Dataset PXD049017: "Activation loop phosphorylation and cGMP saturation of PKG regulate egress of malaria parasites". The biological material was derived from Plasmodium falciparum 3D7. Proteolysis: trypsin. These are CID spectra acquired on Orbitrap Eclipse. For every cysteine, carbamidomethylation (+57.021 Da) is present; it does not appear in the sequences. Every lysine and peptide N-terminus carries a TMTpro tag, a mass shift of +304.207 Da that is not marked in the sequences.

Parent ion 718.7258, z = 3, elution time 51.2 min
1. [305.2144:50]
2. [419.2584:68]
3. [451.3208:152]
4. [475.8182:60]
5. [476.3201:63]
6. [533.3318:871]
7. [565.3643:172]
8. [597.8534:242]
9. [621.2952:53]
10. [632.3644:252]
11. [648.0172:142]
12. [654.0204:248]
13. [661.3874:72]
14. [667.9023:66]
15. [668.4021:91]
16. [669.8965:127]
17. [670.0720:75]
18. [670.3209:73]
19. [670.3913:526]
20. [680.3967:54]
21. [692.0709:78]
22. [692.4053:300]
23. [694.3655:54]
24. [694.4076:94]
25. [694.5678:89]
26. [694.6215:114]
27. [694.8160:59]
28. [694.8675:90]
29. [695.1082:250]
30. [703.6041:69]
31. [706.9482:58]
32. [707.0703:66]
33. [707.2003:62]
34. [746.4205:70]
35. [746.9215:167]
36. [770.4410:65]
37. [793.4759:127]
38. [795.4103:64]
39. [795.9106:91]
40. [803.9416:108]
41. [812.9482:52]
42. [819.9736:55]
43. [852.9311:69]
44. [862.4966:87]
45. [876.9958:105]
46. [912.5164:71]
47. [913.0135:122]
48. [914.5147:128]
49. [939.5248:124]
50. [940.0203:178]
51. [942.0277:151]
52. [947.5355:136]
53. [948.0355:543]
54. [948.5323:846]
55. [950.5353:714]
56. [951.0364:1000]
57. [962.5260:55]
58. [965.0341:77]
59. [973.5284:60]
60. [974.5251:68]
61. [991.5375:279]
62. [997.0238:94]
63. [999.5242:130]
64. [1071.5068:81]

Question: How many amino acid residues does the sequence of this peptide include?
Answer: 10 residues.

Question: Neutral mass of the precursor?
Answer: 2153.156 Da [(m/z − 1.00728) × 3].

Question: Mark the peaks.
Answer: y1 +K at 451.3208; y2 +N at 565.3643; y3 +E at 694.4076; y4 +V at 793.4759; b1 +N at 419.2584; b3^2 +VK at 475.8182; b4^2 +D at 533.3318; b5^2 +E at 597.8534; b8^2 +S[Phospho]VE at 795.4103; y5-H3PO4 at 862.4966; y6-H3PO4 at 991.5375; y6-H2O at 1071.5068; b6-H3PO4^2 at 632.3644; b8-H3PO4^2 at 746.4205; cleaved tag at 305.2144; b3^2 13C at 476.3201; b8^2 13C at 795.9106

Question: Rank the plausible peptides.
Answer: NVKDES[Phospho]VENK [0.99]

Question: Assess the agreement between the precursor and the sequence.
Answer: Expected m/z 718.7256; deviation +0.2 ppm.

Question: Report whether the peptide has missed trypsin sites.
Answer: 1: after K3.

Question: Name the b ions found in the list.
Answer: b1, b3, b4, b5 and b8.